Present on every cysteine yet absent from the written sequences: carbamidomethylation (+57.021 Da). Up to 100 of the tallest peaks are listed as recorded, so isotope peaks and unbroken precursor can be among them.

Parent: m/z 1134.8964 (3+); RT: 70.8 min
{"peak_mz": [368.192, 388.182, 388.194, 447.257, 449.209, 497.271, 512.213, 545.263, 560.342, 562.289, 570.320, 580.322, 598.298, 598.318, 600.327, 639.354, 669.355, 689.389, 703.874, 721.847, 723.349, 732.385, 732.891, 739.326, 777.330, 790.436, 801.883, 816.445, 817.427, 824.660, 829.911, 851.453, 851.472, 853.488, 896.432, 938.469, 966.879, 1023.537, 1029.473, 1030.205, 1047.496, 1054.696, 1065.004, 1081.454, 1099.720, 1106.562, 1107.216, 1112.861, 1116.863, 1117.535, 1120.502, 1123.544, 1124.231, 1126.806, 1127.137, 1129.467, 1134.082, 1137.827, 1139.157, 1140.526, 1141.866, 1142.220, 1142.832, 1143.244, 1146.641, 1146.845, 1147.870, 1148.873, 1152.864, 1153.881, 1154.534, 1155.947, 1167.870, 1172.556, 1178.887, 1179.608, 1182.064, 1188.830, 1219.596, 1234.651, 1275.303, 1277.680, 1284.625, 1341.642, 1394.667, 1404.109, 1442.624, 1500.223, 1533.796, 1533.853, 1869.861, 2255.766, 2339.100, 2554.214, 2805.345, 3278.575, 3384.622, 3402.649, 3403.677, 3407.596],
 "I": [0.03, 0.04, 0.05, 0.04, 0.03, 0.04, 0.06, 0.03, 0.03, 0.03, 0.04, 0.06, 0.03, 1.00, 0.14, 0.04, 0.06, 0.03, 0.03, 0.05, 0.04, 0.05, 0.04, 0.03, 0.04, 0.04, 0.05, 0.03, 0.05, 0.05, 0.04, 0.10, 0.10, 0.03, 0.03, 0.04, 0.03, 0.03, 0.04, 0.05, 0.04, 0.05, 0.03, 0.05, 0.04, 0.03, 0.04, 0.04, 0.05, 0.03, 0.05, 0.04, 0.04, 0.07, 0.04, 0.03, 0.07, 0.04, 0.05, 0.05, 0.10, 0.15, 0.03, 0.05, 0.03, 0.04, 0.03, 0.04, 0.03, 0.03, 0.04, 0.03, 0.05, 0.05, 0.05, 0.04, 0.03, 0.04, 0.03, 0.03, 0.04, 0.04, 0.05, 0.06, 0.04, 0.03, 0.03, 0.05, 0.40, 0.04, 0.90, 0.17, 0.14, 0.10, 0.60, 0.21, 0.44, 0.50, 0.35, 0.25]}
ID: TTGQPIPGVNVNVQGAPN[Deamidated]GASTGFDGNYQLSNVK
Estimated confidence: 85%
Elemental formula: C146H228N42O52
Calculated mass: 3401.6488 Da
Precursor error: +5.5 ppm
Share of listed intensity explained: 49%
Species: Flavobacterium johnsoniae
Precursor neutral mass: 3401.667 Da
Peak labels:
* 368.192 = int(PGVN)
* 388.182 = b4
* 447.257 = y4
* 560.342 = y5
* 570.320 = a6
* 598.318 = b6
* 721.847 = y13++
* 851.453 = b9
* 1219.596 = y24++
* 1277.680 = b13
* 1284.625 = y11
* 1341.642 = y12
* 1394.667 = y28-NH3++
* 1533.796 = b16
* 1869.861 = y18
* 2339.100 = y23
* 2805.345 = y28
* 3402.649 = precursor
* 3403.677 = precursor iso1

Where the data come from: The sample derives from Flavobacterium johnsoniae. Recorded for this sample: medium: CYE medium. Digestion: trypsin. Note that the instrument was timsTOF Pro.